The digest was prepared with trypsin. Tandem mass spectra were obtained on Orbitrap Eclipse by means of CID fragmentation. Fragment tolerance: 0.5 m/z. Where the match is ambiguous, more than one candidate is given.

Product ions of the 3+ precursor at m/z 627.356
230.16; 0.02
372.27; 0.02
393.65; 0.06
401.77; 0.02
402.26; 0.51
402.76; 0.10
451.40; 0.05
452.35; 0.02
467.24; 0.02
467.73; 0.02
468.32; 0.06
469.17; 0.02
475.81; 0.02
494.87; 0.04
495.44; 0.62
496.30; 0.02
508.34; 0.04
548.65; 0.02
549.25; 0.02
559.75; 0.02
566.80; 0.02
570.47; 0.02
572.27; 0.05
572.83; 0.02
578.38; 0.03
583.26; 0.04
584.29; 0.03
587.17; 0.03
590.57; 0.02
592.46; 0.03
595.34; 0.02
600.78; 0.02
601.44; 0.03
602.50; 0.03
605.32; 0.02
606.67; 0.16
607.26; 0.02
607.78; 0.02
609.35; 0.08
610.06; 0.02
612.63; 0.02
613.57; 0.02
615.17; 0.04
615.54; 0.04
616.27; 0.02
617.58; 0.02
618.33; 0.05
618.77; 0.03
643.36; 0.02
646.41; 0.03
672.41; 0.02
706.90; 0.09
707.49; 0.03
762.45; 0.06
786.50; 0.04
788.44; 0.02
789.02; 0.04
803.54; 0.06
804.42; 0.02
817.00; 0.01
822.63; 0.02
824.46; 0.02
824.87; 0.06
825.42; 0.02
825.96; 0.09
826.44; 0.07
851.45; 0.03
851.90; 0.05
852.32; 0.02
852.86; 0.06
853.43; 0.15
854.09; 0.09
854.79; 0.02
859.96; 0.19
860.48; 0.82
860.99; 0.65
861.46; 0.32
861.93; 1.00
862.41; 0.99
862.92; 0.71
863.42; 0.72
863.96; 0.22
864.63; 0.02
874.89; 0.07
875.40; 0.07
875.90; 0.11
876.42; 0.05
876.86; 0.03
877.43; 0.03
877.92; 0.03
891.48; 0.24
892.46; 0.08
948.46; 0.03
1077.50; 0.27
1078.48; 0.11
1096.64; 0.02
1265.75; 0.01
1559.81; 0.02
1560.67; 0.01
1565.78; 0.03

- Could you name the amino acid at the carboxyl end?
  Arginine [R].

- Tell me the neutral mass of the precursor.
  It is 1879.046 Da, since (m/z − 1.00728) × 3 gives that value.

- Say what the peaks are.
  803.54: y4; 402.26: y4^2+; 495.44: y6^2+; 1265.75: y8; 706.90: y9^2+; 468.32: b1; 615.54: b2; 762.45: b3; 891.48: b4; 948.46: b5; 1077.50: b6; 853.43: b9^2+; 786.50: y4-NH3; 469.17: b1 isotope; 804.42: y4 isotope; 892.46: b4 isotope; 1078.48: b6 isotope

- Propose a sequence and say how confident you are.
  1. (tmtpro)-YFFEGEPVK(tmtpro)R, very high

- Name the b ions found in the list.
  b1, b2, b3, b4, b5, b6 and b9.

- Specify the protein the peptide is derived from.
  Leucine--tRNA ligase (leuS, A0A291Q861), residues 721 to 730.

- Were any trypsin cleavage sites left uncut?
  Yes: after K9 (1 in all).